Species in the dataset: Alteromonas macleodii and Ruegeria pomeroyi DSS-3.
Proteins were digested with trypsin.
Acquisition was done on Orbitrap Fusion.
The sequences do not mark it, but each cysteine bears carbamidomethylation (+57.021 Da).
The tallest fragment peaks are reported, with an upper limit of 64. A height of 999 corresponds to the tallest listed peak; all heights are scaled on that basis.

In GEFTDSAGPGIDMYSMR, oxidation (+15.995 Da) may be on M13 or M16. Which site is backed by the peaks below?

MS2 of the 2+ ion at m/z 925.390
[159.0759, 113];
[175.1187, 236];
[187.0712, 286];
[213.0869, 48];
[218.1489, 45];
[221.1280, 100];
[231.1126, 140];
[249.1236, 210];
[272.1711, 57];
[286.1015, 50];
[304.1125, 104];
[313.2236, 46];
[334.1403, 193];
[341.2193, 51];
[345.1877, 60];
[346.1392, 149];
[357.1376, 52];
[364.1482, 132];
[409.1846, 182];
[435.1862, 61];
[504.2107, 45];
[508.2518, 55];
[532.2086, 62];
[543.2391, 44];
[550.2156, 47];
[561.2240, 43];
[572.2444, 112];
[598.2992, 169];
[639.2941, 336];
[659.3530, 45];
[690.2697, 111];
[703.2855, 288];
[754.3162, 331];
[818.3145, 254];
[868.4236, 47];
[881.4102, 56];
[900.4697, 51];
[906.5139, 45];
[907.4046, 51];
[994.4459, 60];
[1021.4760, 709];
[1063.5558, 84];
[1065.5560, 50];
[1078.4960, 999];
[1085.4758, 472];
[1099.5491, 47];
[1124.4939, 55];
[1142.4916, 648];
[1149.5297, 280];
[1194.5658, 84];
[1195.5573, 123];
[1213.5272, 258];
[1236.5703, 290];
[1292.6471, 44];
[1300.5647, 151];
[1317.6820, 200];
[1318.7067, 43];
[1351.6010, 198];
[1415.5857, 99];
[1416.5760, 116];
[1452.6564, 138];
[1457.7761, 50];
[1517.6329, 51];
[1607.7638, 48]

It is M16, and not M13, that fits y3 at 409.1846 and y4 at 572.2444. The modified residue is M16: GEFTDSAGPGIDMYSM(ox)R.

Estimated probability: 99%
Peak assignments: a2 at 159.0759; y1 at 175.1187; b2 at 187.0712; TDS-18 internal at 286.1015; TDS internal at 304.1125; b3 at 334.1403; y3-64 at 345.1877; FTD-18 internal at 346.1392; FTD internal at 364.1482; y3 at 409.1846; b4 at 435.1862; y4-64 at 508.2518; b5-18 at 532.2086; y9^2 at 543.2391; b5 at 550.2156; y4 at 572.2444; y5-64 at 639.2941; b7-18 at 690.2697; y5 at 703.2855; y6-64 at 754.3162; y6 at 818.3145; y9-64 at 1021.4760; y10-64 at 1078.4960; y9 at 1085.4758; y10-18 at 1124.4939; y10 at 1142.4916; y11-64 at 1149.5297; y11 at 1213.5272; y12-64 at 1236.5703; y12 at 1300.5647; y13 at 1415.5857